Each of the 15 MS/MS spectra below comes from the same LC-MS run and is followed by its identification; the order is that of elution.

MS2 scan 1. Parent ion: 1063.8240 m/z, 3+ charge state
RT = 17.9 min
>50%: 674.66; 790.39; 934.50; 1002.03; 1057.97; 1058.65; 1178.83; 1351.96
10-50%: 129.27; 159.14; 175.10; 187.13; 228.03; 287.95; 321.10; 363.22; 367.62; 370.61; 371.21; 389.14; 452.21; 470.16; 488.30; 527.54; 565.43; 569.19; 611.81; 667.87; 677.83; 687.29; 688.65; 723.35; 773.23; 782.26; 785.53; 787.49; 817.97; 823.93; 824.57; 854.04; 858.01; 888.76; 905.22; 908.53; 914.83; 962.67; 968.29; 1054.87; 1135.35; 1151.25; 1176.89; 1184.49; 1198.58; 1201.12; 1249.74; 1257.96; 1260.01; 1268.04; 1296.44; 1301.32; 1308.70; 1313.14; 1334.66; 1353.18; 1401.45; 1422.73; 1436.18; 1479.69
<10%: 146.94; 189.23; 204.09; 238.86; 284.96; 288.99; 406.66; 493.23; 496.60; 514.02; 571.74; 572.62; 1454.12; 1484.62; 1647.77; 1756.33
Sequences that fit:
* SVTTVSTQSHNQSSVSHEDTDTAPQMLSSK, 90%
Molecular formula: C128H209N39O54S
Calculated mass: 3188.4528 Da
Bonds covered: 15 of 29
Taxon: Mus musculus
Precursor neutral mass: 3188.450 Da
Matched peaks: 146.94: y1, 159.14: a2, 187.13: b2, 321.10: y3, 371.21: b4-18, 389.14: b4, 470.16: b5-18, 488.30: b5, 565.43: y5, 571.74: b11^2, 611.81: y17^3, 787.49: b8-17, 790.39: y7, 823.93: y15^2, 934.50: y26^3, 962.67: y9, 968.29: y27^3, 1002.03: y28^3, 1057.97: precursor-18^3, 1178.83: y11, 1257.96: y23^2, 1313.14: b25^2, 1351.96: y25^2, 1401.45: y26^2, 1422.73: y13

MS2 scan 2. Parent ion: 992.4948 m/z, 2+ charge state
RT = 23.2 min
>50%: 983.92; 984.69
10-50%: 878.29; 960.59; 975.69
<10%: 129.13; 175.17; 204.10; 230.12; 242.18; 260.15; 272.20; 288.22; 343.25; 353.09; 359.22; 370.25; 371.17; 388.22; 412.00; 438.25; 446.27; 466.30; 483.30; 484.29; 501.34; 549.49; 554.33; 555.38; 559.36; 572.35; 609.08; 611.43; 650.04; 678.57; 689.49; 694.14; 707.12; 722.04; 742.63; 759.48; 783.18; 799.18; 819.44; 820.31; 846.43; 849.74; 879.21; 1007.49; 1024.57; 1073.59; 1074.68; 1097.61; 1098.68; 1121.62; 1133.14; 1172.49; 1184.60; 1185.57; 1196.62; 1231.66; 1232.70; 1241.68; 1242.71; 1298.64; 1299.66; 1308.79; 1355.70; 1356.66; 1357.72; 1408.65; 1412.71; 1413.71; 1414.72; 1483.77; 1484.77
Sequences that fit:
* QTGTLAGGGGSHGGSAELSALR, 99%
Molecular formula: C80H134N28O31
Calculated mass: 1982.9770 Da
Bonds covered: 16 of 21
Taxon: Mus musculus
Precursor neutral mass: 1982.975 Da
Matched peaks: 175.17: y1, 230.12: b2, 288.22: y2, 359.22: y3, 371.17: b4-17, 388.22: b4, 446.27: y4, 483.30: b5-18, 484.29: b5-17, 501.34: b5, 554.33: b6-18, 555.38: b6-17, 559.36: y5, 572.35: b6, 678.57: y15^2, 707.12: y16^2, 759.48: y7, 799.18: y18^2, 878.29: y20^2, 960.59: y10, 983.92: precursor-18^2, 1007.49: b12-17, 1024.57: b12, 1097.61: y11, 1098.68: y11 iso1, 1184.60: y12, 1185.57: y12 iso1, 1241.68: y13, 1242.71: y13 iso1, 1298.64: y14, 1299.66: y14 iso1, 1355.70: y15, 1356.66: y15 iso1, 1412.71: y16, 1413.71: y16 iso1, 1483.77: y17

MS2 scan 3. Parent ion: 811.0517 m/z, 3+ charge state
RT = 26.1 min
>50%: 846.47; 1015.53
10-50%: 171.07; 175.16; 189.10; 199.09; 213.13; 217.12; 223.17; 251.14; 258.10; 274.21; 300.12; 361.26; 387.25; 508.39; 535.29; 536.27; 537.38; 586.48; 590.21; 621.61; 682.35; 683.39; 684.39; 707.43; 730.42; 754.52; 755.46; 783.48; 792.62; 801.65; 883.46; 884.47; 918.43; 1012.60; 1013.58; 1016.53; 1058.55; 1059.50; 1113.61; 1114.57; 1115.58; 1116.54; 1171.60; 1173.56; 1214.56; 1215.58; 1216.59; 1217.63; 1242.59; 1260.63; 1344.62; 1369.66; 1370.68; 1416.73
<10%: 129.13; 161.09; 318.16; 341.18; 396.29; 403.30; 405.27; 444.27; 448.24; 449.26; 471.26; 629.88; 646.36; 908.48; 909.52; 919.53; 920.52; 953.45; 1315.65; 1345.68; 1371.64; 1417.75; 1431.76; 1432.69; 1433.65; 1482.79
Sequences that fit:
* SRSLSNSNPDISGTPTSPDDEVR, 99%
Molecular formula: C97H159N31O42
Calculated mass: 2430.1259 Da
Bonds covered: 12 of 22
Taxon: Mus musculus
Precursor neutral mass: 2430.133 Da
Matched peaks: 175.16: y1, 274.21: y2, 403.30: y3, 444.27: b4, 508.39: y9^2, 586.48: b11^2, 629.88: b12^2, 730.42: y6, 846.47: b8, 918.43: y8, 919.53: y8 iso1, 1015.53: y9, 1016.53: y9 iso1, 1058.55: b10, 1059.50: b10 iso1, 1116.54: y10, 1171.60: b11, 1173.56: y11, 1242.59: y12-18, 1260.63: y12, 1315.65: b13, 1416.73: b14, 1417.75: b14 iso1

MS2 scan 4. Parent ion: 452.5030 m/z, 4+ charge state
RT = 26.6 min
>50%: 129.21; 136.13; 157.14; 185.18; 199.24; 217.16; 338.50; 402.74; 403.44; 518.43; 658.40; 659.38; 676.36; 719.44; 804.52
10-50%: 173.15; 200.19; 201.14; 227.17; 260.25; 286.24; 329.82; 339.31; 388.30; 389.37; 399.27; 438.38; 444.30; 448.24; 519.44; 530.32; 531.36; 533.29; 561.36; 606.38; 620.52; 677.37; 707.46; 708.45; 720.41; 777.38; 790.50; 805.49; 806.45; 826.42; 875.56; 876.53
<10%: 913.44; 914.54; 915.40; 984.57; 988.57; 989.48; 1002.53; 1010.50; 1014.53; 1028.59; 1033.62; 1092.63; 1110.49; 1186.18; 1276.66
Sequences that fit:
* LINDYVRKQTQGMIK, 90%
Molecular formula: C79H135N23O23S
Calculated mass: 1805.9822 Da
Bonds covered: 5 of 14
Taxon: Mus musculus
Precursor neutral mass: 1805.983 Da
Matched peaks: 136.13: imm(Y), 199.24: a2, 227.17: b2, 260.25: y2, 403.44: y7^2, 448.24: y4, 676.36: y11^2, 984.57: b8-18, 1002.53: b8

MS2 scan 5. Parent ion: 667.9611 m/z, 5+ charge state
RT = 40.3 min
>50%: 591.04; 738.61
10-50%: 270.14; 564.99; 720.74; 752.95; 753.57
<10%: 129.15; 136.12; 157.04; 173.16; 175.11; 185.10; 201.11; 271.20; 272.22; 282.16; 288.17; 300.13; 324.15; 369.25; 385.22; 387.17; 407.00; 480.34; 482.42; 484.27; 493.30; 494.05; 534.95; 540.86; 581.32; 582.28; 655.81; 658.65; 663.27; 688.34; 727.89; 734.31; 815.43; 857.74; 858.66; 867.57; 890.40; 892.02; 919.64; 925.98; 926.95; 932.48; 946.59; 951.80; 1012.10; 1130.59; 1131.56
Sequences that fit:
* SISVPPSPSDIPPPGPPRPFPPRRPHTPAER, 99%
Molecular formula: C151H235N45O41
Calculated mass: 3334.7687 Da
Bonds covered: 9 of 30
Taxon: Mus musculus
Precursor neutral mass: 3334.769 Da
Matched peaks: 157.04: y1-18, 173.16: a2, 175.11: y1, 201.11: b2, 270.14: b3-18, 288.17: b3, 369.25: b4-18, 484.27: b5, 581.32: b6, 655.81: y17^3, 688.34: y18^3, 720.74: y19^3, 752.95: y20^3, 890.40: y24^3 or b18^2, 951.80: y26^3

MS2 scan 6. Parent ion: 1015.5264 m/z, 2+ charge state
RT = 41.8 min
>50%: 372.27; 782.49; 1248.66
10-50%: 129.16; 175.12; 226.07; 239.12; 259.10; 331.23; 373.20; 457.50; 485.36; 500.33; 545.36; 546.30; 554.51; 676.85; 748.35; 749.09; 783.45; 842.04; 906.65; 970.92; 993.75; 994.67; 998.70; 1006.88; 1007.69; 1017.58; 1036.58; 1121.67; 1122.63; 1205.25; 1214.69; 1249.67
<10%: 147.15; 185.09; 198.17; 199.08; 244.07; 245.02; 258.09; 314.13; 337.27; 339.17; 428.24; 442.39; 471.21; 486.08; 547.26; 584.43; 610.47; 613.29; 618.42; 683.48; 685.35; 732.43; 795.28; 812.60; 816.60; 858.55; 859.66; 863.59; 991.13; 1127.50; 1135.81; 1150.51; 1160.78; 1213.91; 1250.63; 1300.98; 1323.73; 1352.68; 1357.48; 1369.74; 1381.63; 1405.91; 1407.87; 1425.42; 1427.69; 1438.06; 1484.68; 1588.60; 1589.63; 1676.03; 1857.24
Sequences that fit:
* VRVSPQDANSLMANGTLTR, 90%
Molecular formula: C83H144N28O29S
Calculated mass: 2029.0375 Da
Bonds covered: 6 of 18
Precursor neutral mass: 2029.038 Da
Matched peaks: 175.12: y1, 239.12: b2-17, 258.09: y2-18, 259.10: y2-17, 337.27: b3-18, 372.27: y3-17, 373.20: y3-17 iso1, 442.39: b4, 584.43: b11^2, 685.35: b13^2, 732.43: y7, 782.49: b7, 783.45: b7 iso1, 863.59: y8, 1006.88: precursor-18^2, 1036.58: b10-18, 1150.51: b11-17, 1248.66: y12, 1249.67: y12 iso1, 1352.68: b13-17, 1369.74: b13

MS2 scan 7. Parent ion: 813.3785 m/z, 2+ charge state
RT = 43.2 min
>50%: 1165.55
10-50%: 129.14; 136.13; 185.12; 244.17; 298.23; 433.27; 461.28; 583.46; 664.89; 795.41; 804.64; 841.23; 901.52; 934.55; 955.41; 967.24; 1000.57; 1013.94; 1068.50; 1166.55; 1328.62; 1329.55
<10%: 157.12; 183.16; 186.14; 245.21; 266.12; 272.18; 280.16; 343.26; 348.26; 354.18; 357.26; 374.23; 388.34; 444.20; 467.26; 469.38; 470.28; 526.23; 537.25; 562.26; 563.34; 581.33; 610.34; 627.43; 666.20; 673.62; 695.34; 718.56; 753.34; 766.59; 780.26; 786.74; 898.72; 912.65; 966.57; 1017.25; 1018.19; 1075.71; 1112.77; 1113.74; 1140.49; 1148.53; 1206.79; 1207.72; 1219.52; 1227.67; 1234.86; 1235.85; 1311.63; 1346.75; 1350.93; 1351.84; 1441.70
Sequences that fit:
* SPIYPLSDSETSACR, 99%
Molecular formula: C68H108N18O26S
Calculated mass: 1624.7403 Da
Bonds covered: 8 of 14
Taxon: Mus musculus
Precursor neutral mass: 1624.742 Da
Matched peaks: 136.13: imm(Y), 157.12: a2 or y1-18, 185.12: b2, 280.16: b3-18, 298.23: b3, 433.27: a4, 444.20: b4-17, 461.28: b4, 537.25: y5, 583.46: y11^2, 664.89: y12^2, 666.20: y6, 753.34: y7, 804.64: precursor-18^2, 955.41: y9, 1068.50: y10, 1148.53: y11-17, 1165.55: y11, 1166.55: y11 iso1, 1311.63: y12-17, 1328.62: y12, 1329.55: y12 iso1, 1441.70: y13

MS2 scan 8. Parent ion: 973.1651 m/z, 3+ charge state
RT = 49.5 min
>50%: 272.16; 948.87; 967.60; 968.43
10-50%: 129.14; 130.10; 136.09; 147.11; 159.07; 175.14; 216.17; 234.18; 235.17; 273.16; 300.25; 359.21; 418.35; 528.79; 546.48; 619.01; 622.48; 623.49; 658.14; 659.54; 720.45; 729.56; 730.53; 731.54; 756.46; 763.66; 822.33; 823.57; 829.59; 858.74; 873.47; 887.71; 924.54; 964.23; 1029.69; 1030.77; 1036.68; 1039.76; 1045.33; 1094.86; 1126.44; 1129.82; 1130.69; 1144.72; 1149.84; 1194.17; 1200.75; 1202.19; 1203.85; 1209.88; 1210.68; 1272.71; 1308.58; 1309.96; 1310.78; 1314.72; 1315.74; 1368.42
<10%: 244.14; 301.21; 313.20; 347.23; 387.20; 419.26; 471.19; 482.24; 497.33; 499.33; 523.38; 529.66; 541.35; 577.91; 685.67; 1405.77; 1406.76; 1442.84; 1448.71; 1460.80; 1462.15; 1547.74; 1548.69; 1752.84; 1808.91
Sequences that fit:
* WISKQQNSHGGFSSTQDTVVALQALSK, 99%
Molecular formula: C127H201N37O42
Calculated mass: 2916.4730 Da
Bonds covered: 17 of 26
Taxon: Mus musculus
Precursor neutral mass: 2916.473 Da
Matched peaks: 129.14: y1-18, 147.11: y1, 159.07: imm(W), 216.17: y2-18, 234.18: y2, 272.16: a2, 300.25: b2, 347.23: y3, 359.21: a3, 387.20: b3, 418.35: y4, 419.26: y4 iso1, 497.33: b4-18, 546.48: y5, 659.54: y6, 720.45: b13-18^2, 729.56: b13^2, 730.53: y7, 731.54: y7 iso1, 829.59: y8, 873.47: y25^3, 887.71: b16^2, 924.54: b26^3, 967.60: precursor-18^3, 1029.69: y10, 1045.33: b19^2, 1094.86: b20^2, 1144.72: y11, 1202.19: y23^2, 1272.71: y12, 1309.96: y25^2, 1442.84: y14-18, 1460.80: y14, 1547.74: y15, 1548.69: y15 iso1, 1808.91: y18

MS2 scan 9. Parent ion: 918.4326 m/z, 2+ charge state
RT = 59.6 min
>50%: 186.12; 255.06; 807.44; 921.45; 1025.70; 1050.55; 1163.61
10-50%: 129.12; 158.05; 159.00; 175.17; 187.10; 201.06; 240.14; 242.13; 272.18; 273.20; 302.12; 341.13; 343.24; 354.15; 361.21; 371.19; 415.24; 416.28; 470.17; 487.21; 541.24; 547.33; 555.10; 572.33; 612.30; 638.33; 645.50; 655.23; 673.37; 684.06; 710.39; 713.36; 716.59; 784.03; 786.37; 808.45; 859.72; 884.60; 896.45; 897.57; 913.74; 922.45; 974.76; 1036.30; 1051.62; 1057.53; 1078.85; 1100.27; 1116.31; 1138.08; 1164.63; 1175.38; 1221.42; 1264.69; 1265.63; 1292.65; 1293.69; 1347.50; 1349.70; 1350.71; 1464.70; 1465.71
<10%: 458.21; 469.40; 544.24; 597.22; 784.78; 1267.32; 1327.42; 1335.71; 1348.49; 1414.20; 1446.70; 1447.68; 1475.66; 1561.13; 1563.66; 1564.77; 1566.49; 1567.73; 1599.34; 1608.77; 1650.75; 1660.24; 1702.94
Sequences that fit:
* NASVDGEIENPYWSVR, 99%
Molecular formula: C80H118N22O28
Calculated mass: 1834.8486 Da
Bonds covered: 13 of 15
Taxon: Mus musculus
Precursor neutral mass: 1834.851 Da
Matched peaks: 158.05: a2, 175.17: y1, 186.12: b2, 255.06: b3-18, 273.20: b3, 343.24: y3-18, 354.15: b4-18, 361.21: y3, 469.40: b5-18, 470.17: b5-17, 487.21: b5, 544.24: b6, 547.33: y4, 655.23: b7-18, 673.37: b7, 710.39: y5, 786.37: b8, 807.44: y6, 808.45: y6 iso1, 921.45: y7, 922.45: y7 iso1, 1050.55: y8, 1051.62: y8 iso1, 1163.61: y9, 1164.63: y9 iso1, 1292.65: y10, 1293.69: y10 iso1, 1349.70: y11, 1350.71: y11 iso1, 1446.70: y12-18, 1464.70: y12, 1465.71: y12 iso1, 1475.66: b13, 1563.66: y13, 1564.77: y13 iso1, 1650.75: y14

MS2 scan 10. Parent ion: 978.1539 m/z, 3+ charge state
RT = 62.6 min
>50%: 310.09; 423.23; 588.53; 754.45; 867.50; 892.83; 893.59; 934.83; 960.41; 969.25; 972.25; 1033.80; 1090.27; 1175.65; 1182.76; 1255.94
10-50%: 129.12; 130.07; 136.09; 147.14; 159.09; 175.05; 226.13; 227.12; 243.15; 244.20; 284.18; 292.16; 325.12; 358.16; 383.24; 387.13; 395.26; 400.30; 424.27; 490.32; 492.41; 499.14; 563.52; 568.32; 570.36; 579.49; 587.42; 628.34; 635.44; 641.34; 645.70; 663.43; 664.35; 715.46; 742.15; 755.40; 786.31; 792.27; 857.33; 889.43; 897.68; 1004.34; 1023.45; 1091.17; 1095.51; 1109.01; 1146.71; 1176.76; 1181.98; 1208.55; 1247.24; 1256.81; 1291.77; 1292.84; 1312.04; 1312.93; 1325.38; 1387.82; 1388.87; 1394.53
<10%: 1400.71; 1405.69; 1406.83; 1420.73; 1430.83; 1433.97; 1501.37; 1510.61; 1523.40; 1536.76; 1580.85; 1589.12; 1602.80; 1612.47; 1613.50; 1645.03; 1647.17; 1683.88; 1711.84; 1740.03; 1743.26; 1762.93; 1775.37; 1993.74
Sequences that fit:
* GDHLFALLSSETQQDDPVTYKGFVHK, 99%
Molecular formula: C132H198N34O42
Calculated mass: 2931.4403 Da
Bonds covered: 15 of 25
Taxon: Mus musculus
Precursor neutral mass: 2931.440 Da
Matched peaks: 129.12: y1-18, 136.09: imm(Y), 147.14: y1, 284.18: y2, 292.16: b3-18, 310.09: b3, 358.16: y6^2, 383.24: y3, 395.26: a4, 423.23: b4, 424.27: b4 iso1, 490.32: y8^2, 570.36: b5, 587.42: y5, 588.53: y15^3 or y10^2, 641.34: b6, 715.46: y6, 754.45: b7, 755.40: b7 iso1, 867.50: b8, 972.25: precursor-18^3, 1033.80: y18^2, 1090.27: y19^2, 1146.71: y20^2, 1175.65: y10, 1176.76: y10 iso1, 1181.98: y21^2, 1255.94: y22^2, 1312.04: y23^2, 1325.38: b24^2, 1387.82: y12-18, 1388.87: y12-18 iso1, 1405.69: y12, 1406.83: y12 iso1, 1510.61: b14-17, 1762.93: y15

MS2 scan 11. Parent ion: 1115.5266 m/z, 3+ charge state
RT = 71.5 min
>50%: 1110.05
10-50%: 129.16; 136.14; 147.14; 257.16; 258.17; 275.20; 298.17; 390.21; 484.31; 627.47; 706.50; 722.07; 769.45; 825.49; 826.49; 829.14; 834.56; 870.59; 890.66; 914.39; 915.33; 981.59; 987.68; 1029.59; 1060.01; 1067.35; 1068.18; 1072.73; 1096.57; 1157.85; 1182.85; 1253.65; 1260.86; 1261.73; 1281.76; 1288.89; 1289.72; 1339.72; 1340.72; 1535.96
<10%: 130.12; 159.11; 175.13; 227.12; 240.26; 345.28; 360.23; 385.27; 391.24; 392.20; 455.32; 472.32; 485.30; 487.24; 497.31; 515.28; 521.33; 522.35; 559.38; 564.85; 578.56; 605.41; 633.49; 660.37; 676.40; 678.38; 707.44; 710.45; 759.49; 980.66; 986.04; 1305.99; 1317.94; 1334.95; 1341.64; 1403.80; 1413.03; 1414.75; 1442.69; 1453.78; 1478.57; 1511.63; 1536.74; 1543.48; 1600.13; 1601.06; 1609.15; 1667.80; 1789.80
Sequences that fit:
* RVEVPEDFGVGQEITSYTAREPDTFMDQK, 99%
Molecular formula: C145H222N38O51S
Calculated mass: 3343.5667 Da
Bonds covered: 15 of 28
Taxon: Mus musculus
Precursor neutral mass: 3343.558 Da
Matched peaks: 136.14: imm(Y), 147.14: y1, 257.16: y2-18, 258.17: y2-17, 275.20: y2, 385.27: b3, 390.21: y3, 484.31: b4, 485.30: b4 iso1, 515.28: b9^2, 521.33: y4, 564.85: b10^2, 710.45: b6, 722.07: b13^2, 769.45: y6, 825.49: b7, 826.49: b7 iso1, 829.14: b15^2, 981.59: y8, 986.04: b26^3, 987.68: y26^3, 1029.59: b9, 1182.85: b21^2, 1260.86: y22^2, 1288.89: b23^2, 1317.94: y23^2, 1403.80: b25-18^2, 1413.03: b25^2, 1414.75: a13, 1442.69: b13, 1478.57: b26^2, 1535.96: b27^2, 1600.13: b28^2, 1789.80: y15

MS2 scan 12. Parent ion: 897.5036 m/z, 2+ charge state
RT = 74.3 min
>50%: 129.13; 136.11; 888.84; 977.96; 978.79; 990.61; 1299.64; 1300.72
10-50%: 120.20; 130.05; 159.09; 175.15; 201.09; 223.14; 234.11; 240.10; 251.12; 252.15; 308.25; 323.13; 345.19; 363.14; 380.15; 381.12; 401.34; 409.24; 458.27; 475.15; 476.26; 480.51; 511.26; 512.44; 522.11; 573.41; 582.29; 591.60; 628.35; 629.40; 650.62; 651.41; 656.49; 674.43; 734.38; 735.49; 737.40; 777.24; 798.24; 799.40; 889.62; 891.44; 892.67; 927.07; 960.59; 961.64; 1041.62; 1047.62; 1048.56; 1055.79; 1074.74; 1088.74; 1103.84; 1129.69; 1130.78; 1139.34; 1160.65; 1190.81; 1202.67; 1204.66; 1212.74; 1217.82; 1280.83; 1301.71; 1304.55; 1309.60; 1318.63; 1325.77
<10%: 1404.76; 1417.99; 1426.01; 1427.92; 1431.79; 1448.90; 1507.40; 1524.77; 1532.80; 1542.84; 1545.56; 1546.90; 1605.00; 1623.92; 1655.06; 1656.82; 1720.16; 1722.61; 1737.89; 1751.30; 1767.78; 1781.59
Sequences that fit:
* QAYLNTISSLKDLISK, 99%
Molecular formula: C80H136N20O26
Calculated mass: 1792.9935 Da
Bonds covered: 8 of 15
Taxon: Mus musculus
Precursor neutral mass: 1792.993 Da
Matched peaks: 129.13: y1-18, 136.11: imm(Y), 234.11: y2, 345.19: b3-18, 363.14: b3, 458.27: b4-18, 573.41: b5-17, 674.43: b6-17, 798.24: y14^2, 888.84: precursor-18^2, 891.44: b8, 960.59: b9-18, 990.61: y9, 1103.84: y10, 1202.67: b11-17, 1204.66: y11, 1318.63: y12, 1431.79: y13, 1532.80: a14, 1542.84: b14-18

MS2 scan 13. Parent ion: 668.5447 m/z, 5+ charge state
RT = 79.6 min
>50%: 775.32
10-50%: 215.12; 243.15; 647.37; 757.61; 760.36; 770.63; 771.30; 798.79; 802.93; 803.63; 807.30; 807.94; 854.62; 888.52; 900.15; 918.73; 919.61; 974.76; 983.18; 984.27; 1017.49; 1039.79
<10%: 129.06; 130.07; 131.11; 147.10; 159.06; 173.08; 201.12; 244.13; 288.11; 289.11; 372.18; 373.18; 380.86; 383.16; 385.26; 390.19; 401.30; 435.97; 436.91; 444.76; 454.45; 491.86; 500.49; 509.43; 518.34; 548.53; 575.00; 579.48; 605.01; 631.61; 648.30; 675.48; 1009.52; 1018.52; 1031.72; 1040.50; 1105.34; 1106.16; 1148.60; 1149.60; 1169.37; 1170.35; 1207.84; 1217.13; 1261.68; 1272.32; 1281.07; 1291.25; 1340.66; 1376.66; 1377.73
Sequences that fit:
* IEASLQHEITRLTNENLDLMEQLEKQDK, 99%
Molecular formula: C141H236N40O51S
Calculated mass: 3337.6824 Da
Bonds covered: 14 of 27
Taxon: Mus musculus
Precursor neutral mass: 3337.687 Da
Matched peaks: 129.06: y1-18, 147.10: y1, 215.12: a2, 243.15: b2, 372.18: y3-18, 380.86: y6^2, 383.16: b4-18, 390.19: y3, 401.30: b4, 444.76: y7^2, 509.43: y8^2, 518.34: y4, 575.00: y9^2, 631.61: y10^2, 647.37: y5, 648.30: y5 iso1, 760.36: y6, 888.52: y7, 900.15: y22^3, 974.76: y16^2, 1017.49: y8, 1018.52: y8 iso1, 1039.79: b18^2, 1148.60: y9, 1217.13: b21-18^2, 1376.66: y11, 1377.73: y11 iso1

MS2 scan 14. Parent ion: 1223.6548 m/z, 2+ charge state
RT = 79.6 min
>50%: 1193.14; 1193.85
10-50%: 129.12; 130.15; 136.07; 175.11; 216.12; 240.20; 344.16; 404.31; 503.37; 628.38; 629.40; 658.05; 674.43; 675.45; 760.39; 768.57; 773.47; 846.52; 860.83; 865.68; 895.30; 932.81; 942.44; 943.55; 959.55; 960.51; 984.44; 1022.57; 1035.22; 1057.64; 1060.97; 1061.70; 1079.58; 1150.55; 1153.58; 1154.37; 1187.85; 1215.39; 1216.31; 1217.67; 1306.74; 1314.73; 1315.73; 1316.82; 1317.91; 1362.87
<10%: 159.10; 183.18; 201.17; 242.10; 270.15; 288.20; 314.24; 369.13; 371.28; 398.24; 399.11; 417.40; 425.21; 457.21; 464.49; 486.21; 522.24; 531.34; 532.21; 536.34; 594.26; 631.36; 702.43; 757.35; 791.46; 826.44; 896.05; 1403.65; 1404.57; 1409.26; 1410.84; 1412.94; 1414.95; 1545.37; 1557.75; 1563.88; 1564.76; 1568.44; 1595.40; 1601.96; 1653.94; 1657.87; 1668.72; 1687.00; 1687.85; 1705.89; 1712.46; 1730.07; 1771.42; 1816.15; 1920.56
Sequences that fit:
* SQQLSSELDKLSQELEKVGLSK, 90%
Molecular formula: C104H180N28O39
Calculated mass: 2445.2962 Da
Bonds covered: 6 of 21
Precursor neutral mass: 2445.295 Da
Matched peaks: 129.12: y1-18, 216.12: b2, 344.16: b3, 404.31: y4, 457.21: b4, 486.21: y5-17, 503.37: y5, 631.36: y6 or b6, 760.39: b7 or y7, 1217.67: y11

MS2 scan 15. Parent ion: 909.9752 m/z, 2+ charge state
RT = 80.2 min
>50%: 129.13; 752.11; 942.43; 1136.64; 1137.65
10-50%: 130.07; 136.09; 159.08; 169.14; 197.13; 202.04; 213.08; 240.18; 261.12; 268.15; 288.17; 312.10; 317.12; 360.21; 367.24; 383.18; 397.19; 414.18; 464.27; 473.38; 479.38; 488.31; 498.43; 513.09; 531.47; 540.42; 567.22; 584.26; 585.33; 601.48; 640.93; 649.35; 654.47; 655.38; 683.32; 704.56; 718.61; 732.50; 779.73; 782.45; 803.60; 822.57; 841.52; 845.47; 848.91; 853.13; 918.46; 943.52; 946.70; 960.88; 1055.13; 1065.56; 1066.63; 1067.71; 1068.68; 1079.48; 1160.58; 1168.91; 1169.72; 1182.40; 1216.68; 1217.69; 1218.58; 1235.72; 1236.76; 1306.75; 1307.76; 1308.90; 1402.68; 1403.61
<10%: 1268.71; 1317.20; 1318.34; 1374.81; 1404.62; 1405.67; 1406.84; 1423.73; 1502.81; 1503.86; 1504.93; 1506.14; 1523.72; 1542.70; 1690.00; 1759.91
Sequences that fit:
* SNDPVAVAFADMLKVNK, 98%
Molecular formula: C80H131N21O25S
Calculated mass: 1817.9346 Da
Bonds covered: 13 of 16
Taxon: Mus musculus
Precursor neutral mass: 1817.936 Da
Matched peaks: 129.13: y1-18, 202.04: b2, 261.12: y2, 317.12: b3, 360.21: y3, 397.19: b4-17, 414.18: b4, 488.31: y4, 513.09: b5, 567.22: b6-17, 584.26: b6, 585.33: b6 iso1, 601.48: y5, 683.32: b7, 732.50: y6, 752.11: y14^2, 918.46: y8, 1065.56: y9, 1066.63: y9 iso1, 1136.64: y10, 1137.65: y10 iso1, 1235.72: y11, 1306.75: y12, 1307.76: y12 iso1, 1405.67: y13, 1406.84: y13 iso1, 1502.81: y14, 1503.86: y14 iso1

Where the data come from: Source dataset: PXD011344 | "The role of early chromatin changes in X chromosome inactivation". Material from Mus musculus was analysed. The sample: strain: TX1072 female embryonic stem cell line or derived clone; material: embryonic stem cell nuclear extract; extract: anti-FLAG immunoprecipitation, on-bead digest. The enzyme used for digestion was trypsin. The mass spectrometer used was Orbitrap Fusion, with HCD as the fragmentation method. Low-resolution MS/MS; allow 0.5 m/z on fragment masses.